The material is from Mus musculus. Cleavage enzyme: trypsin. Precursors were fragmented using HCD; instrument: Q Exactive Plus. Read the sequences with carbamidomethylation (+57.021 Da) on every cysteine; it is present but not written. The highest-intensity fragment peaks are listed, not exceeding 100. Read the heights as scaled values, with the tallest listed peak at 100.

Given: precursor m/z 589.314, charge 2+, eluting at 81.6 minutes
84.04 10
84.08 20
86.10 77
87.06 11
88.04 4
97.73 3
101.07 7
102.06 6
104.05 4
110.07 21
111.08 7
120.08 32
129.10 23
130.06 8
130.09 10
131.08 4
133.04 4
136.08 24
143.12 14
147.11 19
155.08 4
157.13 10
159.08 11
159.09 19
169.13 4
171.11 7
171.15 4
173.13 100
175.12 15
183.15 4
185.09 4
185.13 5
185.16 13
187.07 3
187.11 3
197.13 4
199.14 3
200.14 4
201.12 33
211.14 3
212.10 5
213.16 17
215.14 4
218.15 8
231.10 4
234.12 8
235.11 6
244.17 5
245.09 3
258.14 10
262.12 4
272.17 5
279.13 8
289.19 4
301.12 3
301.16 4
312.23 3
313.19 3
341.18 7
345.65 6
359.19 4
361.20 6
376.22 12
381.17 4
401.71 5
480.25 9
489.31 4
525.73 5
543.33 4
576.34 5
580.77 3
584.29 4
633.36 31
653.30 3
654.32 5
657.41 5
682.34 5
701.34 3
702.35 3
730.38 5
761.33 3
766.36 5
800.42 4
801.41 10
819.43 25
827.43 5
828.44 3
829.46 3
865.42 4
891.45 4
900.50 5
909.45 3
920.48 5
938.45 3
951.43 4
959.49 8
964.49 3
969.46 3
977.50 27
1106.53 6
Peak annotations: 147.11 y(1); 218.15 y(2); 289.19 y(3); 376.22 y(4); 489.31 y(5); 576.34 y(6); 633.36 y(7); 819.43 y(8); 920.48 y(9); 977.50 y(10); 201.12 b(2); 258.14 b(3); 359.19 b(4); 129.10 y(1)-H2O; 130.09 y(1)-NH3; 200.14 y(2)-H2O; 401.71 y(8)-NH3++; 959.49 y(10)-H2O; 480.25 y(10)-H2O++; 341.18 b(4)-H2O; 173.13 a(2); 131.08 GT-CO internal; 143.12 LG-CO internal; 159.08 GT internal; 171.11 LG internal; 84.08 imm. K-NH3; 86.10 imm. L/I; 159.09 imm. W
Proposed peptides:
* SLGTWGSLSAAK | secure
PTMs: none; Molecular formula: C52H84N14O17; Calculated mass: 1176.6139 Da; Bonds covered: 10 of 11; From protein: G protein-regulated inducer of neurite outgrowth 1 (Gprin1, Q3UNH4); Location: 440-451; Protein's organism: Mus musculus; Precursor neutral mass: 1176.613 Da; Residues whose order the peaks leave open: S1-L2